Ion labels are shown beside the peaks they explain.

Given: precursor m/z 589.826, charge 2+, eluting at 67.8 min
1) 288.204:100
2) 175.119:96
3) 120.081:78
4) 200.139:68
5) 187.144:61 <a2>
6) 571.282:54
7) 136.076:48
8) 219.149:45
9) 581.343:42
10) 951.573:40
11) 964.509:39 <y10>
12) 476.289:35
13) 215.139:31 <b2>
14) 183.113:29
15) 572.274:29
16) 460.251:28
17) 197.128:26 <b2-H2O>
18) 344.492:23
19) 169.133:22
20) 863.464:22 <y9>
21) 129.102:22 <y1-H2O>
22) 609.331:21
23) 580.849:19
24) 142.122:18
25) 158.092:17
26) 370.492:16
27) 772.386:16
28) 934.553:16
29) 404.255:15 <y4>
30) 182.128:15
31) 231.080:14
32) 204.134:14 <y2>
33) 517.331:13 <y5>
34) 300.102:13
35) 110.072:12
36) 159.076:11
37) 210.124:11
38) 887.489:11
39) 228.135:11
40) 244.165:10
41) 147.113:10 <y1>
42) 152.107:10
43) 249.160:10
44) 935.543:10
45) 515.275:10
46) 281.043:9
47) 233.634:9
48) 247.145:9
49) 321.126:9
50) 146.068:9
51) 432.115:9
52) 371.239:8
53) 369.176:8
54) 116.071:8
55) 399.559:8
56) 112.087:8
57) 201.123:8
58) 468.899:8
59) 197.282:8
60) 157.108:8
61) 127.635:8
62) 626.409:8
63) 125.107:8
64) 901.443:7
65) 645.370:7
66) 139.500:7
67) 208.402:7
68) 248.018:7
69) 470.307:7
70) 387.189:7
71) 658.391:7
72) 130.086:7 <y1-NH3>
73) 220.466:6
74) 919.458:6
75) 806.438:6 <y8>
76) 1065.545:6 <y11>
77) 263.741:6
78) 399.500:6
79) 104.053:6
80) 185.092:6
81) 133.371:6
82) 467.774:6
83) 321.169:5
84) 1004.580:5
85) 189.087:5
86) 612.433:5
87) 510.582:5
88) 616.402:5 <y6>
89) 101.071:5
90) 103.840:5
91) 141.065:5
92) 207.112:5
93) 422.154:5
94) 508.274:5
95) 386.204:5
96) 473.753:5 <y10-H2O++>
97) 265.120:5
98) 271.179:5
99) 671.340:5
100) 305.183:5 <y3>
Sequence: LTTGCSVIVTGK
Probability correct: 99%
Chemical formula: C50H91N13O17S | Calculated monoisotopic mass: 1177.6377 Da | Matched intensity: 18% | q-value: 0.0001

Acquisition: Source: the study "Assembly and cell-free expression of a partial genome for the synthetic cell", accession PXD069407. Sample details: material: cell-free expression reaction (PURE system); time: 16 h at 37 °C; extract: tryptic digest. Protease used: trypsin. The mass spectrometer was Q Exactive.